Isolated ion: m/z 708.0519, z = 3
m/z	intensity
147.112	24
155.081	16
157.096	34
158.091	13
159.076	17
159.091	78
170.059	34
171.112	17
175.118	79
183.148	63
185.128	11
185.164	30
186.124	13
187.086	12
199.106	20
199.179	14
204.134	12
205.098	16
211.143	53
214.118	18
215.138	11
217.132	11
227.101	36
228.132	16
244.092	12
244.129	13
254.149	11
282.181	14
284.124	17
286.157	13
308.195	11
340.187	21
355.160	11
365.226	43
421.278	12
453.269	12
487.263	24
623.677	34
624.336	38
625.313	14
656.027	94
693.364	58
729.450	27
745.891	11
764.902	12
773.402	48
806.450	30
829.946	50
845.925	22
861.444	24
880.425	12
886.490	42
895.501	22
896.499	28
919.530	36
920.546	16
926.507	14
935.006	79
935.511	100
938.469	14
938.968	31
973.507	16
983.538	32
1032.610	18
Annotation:
175.12  y1 +R
729.45  y5
365.23  y5++
973.51  y7 +ED
487.26  y7++
773.40  y12++
829.95  y13++ +I
886.49  y14++ +L
935.01  y15++ +P
623.68  y15+++
983.54  y16++ +P
656.03  y16+++
157.10  b2 +GV
254.15  b3 +P
158.09  y1-NH3
926.51  y15-NH3++
308.20  PPL internal
421.28  PPLI internal
453.27  PLIE internal
159.09  Imm-W
935.51  y15++ isotope
Likeliest peptide: GVPPLIESLKDEDWLVRR (probable, 90%)
Formula: C96H156N26O28 | Precursor mass error: -11.5 ppm | Explained intensity: 48% | Species: Nitrospira moscoviensis | Order not fixed by the main ion series: G1-V2, E7-D11, E12-D13, W14-R17

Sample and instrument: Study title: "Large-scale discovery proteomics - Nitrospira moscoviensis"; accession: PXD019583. Sample from Nitrospira moscoviensis. Conditions of this sample: run type: fraction series; strain: M-1; genome: NZ_CP011801.1; material: cells; medium: NOB mineral salts medium with nitrite; setting: membrane bioreactor, steady state; extract: soluble protein fraction, high pH reversed-phase fractionated; fraction: high pH fraction 6. The sample was digested using trypsin. Spectrometer: Q Exactive.